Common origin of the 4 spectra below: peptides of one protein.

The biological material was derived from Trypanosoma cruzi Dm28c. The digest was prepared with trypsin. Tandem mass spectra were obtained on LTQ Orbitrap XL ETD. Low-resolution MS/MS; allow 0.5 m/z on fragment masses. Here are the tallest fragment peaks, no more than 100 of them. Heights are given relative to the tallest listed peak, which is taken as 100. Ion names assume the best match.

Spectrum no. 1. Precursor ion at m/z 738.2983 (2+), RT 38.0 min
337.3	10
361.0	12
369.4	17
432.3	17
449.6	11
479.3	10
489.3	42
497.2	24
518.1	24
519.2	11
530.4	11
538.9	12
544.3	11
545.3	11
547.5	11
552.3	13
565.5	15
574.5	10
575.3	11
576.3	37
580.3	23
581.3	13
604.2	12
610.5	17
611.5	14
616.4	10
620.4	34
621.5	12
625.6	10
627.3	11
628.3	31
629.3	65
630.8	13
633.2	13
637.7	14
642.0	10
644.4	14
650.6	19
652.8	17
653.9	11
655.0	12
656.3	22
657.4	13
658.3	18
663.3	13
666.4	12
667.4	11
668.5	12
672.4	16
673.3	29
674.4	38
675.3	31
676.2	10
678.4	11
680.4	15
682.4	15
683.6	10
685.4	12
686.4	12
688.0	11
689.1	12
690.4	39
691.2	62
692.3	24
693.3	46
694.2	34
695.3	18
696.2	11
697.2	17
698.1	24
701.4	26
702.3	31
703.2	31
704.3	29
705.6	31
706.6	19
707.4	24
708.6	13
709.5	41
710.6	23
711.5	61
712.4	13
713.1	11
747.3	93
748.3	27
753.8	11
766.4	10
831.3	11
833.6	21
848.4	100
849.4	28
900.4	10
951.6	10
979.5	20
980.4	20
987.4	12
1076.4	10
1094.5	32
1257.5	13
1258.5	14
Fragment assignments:
432.3  y4
479.3  b4-H2O
489.3  y5
497.2  b4
576.3  y6
628.3  b5
629.3  y12(2+)
673.3  y7-NH3
690.4  y7
747.3  y8
748.3  y8 iso1
848.4  y9
849.4  y9 iso1
900.4  b8
979.5  y10
987.4  b9
1094.5  y11
1257.5  y12
Sequence: SMYDMTGNSGAADR 99%

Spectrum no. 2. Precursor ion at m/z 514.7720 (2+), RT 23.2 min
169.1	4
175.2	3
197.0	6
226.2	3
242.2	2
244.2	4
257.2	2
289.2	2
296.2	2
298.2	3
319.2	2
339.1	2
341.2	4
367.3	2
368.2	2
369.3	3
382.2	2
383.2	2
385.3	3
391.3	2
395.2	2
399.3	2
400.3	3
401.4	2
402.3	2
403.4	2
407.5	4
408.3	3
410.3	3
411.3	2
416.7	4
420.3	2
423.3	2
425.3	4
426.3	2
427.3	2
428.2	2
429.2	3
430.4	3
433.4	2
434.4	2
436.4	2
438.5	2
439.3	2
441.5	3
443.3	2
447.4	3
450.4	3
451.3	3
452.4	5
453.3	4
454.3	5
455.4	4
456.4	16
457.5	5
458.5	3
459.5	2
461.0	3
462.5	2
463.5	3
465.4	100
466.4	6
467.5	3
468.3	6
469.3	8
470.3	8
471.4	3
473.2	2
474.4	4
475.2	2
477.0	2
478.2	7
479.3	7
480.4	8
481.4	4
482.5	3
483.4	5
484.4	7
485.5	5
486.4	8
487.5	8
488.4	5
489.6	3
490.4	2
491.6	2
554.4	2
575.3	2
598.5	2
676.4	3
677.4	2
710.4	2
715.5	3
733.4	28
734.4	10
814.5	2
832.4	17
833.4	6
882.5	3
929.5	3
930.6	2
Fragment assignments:
169.1  a2
197.0  b2
244.2  y2-H2O
429.2  y4-H2O
454.3  b5
456.4  y9-H2O(2+)
465.4  y9(2+)
575.3  y5
676.4  y6
733.4  y7
734.4  y7 iso1
832.4  y8
833.4  y8 iso1
882.5  b9
929.5  y9
930.6  y9 iso1
Sequence: VPVGTQQGDK 99%

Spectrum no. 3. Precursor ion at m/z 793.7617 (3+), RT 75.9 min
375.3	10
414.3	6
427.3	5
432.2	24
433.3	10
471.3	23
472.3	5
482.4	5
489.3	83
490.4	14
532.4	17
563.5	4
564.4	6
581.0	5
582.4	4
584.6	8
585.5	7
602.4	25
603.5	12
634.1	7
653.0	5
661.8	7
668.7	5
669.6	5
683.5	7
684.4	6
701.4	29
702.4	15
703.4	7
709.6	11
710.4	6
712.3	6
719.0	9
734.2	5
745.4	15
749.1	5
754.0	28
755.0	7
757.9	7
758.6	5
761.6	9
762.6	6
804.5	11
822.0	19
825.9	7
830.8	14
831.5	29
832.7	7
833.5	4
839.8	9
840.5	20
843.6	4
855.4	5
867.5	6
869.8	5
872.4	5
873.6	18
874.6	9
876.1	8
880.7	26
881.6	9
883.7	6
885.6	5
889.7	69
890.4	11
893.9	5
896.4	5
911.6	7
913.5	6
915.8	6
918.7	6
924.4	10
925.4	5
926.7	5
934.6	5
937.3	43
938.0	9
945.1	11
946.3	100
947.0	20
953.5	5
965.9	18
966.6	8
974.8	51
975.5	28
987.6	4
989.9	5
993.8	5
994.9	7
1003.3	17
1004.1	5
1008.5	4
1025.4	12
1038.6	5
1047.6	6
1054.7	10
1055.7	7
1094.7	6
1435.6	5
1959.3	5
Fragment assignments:
375.3  y3
414.3  y4-H2O
432.2  y4
471.3  y5-H2O
489.3  y5
490.4  y5 iso1
602.4  y6
603.5  y6 iso1
661.8  b12(2+)
683.5  y7-H2O
701.4  y7
702.4  y7 iso1
709.6  b13-H2O(2+)
712.3  b6
754.0  b14(2+)
804.5  b15(2+)
839.8  b16(2+)
873.6  y9
874.6  y9 iso1
880.7  b17-H2O(2+)
889.7  b17(2+)
924.4  b8
925.4  b8 iso1
937.3  b18-H2O(2+)
946.3  b18(2+)
974.8  b19(2+)
1003.3  b20(2+)
1025.4  b9
1435.6  b13
Sequence: EGC(cam)DIHVITPISLATAVLGGTVR 99%

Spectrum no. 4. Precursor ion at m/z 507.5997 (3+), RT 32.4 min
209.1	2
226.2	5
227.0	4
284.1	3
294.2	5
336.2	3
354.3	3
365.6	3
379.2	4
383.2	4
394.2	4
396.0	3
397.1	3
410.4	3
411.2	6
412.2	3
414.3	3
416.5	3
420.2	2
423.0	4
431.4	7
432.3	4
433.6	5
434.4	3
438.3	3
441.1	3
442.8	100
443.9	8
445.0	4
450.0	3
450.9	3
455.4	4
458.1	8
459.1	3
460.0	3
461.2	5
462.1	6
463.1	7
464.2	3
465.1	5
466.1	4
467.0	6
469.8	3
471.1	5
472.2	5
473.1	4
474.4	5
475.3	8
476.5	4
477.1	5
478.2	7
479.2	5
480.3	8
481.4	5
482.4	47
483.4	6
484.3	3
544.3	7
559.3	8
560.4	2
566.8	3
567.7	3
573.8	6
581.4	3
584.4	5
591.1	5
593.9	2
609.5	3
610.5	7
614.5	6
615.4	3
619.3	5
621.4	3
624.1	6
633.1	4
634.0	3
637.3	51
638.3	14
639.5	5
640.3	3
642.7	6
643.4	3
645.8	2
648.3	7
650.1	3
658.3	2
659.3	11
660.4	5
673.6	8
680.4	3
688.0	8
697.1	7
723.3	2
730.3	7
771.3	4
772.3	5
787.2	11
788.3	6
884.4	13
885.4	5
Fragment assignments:
226.2  b2
294.2  y2
354.3  b3
411.2  b4
442.8  y8(2+)
480.3  a5 or b10-H2O(2+)
544.3  y4
637.3  b6
638.3  b6 iso1
659.3  y5
660.4  y5 iso1
730.3  y6
787.2  y7
788.3  y7 iso1
884.4  y8
885.4  y8 iso1
Sequence: KPQGPEPGADIHFK 99%

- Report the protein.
  Chaperone DNAJ protein (TCDM_05671, V5AY81).

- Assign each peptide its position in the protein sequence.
  SMYDMTGNSGAADR (126-139), KPQGPEPGADIHFK (201-214), EGCDIHVITPISLATAVLGGTVR (353-375), VPVGTQQGDK (387-396).

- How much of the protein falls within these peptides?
  13% of the protein: 61 of 465 residues.